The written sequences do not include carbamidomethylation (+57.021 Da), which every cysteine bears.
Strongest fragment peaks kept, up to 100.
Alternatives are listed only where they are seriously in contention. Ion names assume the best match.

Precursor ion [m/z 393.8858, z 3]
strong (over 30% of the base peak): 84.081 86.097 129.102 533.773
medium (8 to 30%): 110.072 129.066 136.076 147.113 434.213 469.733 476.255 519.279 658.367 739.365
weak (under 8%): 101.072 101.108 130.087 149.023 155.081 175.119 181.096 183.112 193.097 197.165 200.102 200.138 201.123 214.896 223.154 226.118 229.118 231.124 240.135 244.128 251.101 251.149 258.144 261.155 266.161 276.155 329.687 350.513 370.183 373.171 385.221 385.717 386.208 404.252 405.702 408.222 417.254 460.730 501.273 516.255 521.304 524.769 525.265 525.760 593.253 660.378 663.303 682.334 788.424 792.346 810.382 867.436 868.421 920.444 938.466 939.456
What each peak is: y1 +K = 147.113; y2 +E = 276.155; y3 +K = 404.252; y4 +D = 519.279; y5 +Y = 682.334; y6 +G = 739.365; y6²⁺ = 370.183; y7²⁺ +A = 405.702; y8²⁺ +G = 434.213; y9 +A = 938.466; y9²⁺ = 469.733; y10²⁺ +K = 533.773; y1-H2O = 129.102; y1-NH3 = 130.087; y2-H2O = 258.144; y4-H2O = 501.273; y9-H2O = 920.444; y9-H2O²⁺ = 460.730; y10-H2O²⁺ = 524.769; y10-NH3²⁺ = 525.265; int(AG-CO) = 101.072; int(AG) = 129.066; int(AGA) = 200.102; int(KA) = 200.138; int(DK) = 244.128; int(DKE) = 373.171; imm(K-NH3) = 84.081; imm(L/I) = 86.097; imm(K) = 101.108; imm(Y) = 136.076
Best match: IKAGAGYDKEK
Certainty: secure, 99%
Runners-up: n/a
Mods: none; Molecular formula: C52H86N14O17; Precursor error: +5.1 ppm; Cleavages seen: 10 of 10; Organism: Nasonia vitripennis; Measured neutral mass: 1178.636 Da; Order not fixed by the main ion series: none

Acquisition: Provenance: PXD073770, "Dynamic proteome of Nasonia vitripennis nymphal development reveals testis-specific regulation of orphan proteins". The sample was taken from Nasonia vitripennis. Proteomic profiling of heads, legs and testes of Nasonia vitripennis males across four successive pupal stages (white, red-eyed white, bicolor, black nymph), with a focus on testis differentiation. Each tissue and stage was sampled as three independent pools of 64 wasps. Proteolytic enzyme: trypsin. Spectra were acquired on Q Exactive HF.